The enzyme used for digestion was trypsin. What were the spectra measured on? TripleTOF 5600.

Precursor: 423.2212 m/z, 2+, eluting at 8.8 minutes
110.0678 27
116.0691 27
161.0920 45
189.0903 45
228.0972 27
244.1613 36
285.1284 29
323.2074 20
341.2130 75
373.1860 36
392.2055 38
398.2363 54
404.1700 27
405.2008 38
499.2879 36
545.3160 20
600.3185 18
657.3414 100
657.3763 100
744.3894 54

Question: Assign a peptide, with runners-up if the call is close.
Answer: TSGTTGPPK - very high, 99%

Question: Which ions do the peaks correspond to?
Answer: 161.0920 = a2; 189.0903 = b2; 228.0972 = b3-H2O; 244.1613 = y2; 323.2074 = y3-H2O; 341.2130 = y3; 398.2363 = y4; 499.2879 = y5; 600.3185 = y6; 657.3414 = y7; 744.3894 = y8

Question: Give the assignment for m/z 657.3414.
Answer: The ion y7 accounts for m/z 657.3414: the last 7 residues (GTTGPPK), charge 1+.